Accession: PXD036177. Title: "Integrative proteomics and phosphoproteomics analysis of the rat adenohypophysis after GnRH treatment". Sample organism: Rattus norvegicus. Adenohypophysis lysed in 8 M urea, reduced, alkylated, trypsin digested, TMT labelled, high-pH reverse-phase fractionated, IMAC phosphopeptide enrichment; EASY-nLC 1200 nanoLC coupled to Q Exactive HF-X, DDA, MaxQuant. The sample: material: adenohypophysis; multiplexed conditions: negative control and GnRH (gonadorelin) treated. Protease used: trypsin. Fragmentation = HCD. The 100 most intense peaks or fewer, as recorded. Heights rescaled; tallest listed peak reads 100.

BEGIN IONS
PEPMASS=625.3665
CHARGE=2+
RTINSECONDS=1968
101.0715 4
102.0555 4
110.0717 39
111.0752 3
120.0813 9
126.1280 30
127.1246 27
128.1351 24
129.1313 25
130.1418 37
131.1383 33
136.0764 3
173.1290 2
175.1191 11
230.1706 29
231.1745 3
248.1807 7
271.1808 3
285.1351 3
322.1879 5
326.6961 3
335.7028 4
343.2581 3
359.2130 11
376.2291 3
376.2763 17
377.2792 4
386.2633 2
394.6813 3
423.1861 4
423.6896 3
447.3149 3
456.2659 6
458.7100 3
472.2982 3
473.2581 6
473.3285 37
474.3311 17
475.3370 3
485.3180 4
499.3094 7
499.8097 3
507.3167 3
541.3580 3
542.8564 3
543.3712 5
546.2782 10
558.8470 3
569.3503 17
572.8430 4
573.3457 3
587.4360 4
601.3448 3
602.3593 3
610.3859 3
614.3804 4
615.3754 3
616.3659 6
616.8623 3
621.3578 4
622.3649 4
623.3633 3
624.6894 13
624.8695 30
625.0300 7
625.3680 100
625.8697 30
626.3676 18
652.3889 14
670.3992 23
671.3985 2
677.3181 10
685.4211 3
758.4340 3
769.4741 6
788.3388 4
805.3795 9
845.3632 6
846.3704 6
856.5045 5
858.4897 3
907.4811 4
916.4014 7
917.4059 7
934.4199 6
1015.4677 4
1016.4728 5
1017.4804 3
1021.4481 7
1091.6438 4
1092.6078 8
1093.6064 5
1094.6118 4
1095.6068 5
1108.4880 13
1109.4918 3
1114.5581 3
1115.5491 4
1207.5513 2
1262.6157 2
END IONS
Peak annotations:
m/z 102.0555: imm E
m/z 126.1280: tag reporter
m/z 127.1246: tag reporter
m/z 128.1351: tag reporter
m/z 129.1313: tag reporter
m/z 130.1418: tag reporter
m/z 131.1383: tag reporter
m/z 230.1706: cleaved tag
m/z 231.1745: cleaved tag isotope
m/z 343.2581: b1
m/z 376.2763: y1
m/z 377.2792: y1 isotope
m/z 447.3149: y2
m/z 472.2982: b2
m/z 601.3448: b3
m/z 616.3659: p-H2O 2+
m/z 616.8623: p-H2O 2+ isotope
m/z 625.3680: p 2+
m/z 625.8697: p 2+ isotope
m/z 626.3676: p 2+ 2nd isotope
m/z 907.4811: y6
Peptide call: [TMT6plex]-LEEAMAK[TMT6plex], probability 90%
Modifications: a TMT 6/10/11-plex tag on the N-terminus and a TMT 6/10/11-plex tag on K7; Monoisotopic mass: 1248.7154 Da; Mass error: +2.5 ppm; Matched intensity: 44%; Bond coverage: 5 of 6; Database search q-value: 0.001; Protein: Glutathione S-transferase omega (Gsto1, A6JHR8); Protein positions: 153-159; Precursor neutral mass: 1248.718 Da; Order not shown by the fragments: A4-M5
Further peaks fit a co-eluting peptide: [TMT6plex]-EPITVSSEQMSHFR [z=3] - y1 175.1191, y2 322.1879, b2 456.2659, y4 546.2782, b3 569.3503, b4 670.3992, y5 677.3181, b5 769.4741, y6 805.3795, b6 856.5045, y7 934.4199, y9 1108.4880, y10 1207.5513